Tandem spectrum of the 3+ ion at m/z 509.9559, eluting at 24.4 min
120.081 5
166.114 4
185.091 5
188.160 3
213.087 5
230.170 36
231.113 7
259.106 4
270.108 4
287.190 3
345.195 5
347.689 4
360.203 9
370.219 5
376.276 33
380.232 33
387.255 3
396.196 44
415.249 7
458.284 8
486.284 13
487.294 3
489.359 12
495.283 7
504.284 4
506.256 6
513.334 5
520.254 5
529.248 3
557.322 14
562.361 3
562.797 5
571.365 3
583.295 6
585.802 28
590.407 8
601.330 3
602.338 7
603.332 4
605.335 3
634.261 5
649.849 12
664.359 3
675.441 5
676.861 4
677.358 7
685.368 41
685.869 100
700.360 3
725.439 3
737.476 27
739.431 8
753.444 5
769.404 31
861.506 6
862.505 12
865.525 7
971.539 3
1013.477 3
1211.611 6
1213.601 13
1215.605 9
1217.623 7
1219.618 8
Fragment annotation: y1 at 376.276, y2 at 489.359, y3 at 590.407, y4 at 737.476, y6 at 971.539, b1 at 287.190, b2 at 415.249, b3 at 486.284, b4 at 557.322, a2 at 387.255, a3 at 458.284, prec-NH3^3 at 504.284, Imm-F at 120.081, cleaved tag at 230.170
Top hit: (tmt)-GQAAPDFTLK(tmt) and a sodium ion in place of a proton (+21.982 Da), position not fixed by the fragments
P(correct): 90%
Precursor neutral mass: 1526.846 Da

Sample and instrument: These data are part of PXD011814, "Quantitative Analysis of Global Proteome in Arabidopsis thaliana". The sample analysed here came from Arabidopsis thaliana. Sample details: material: seedling. Protease: trypsin. Fragmentation was carried out by HCD, with Q Exactive as the instrument.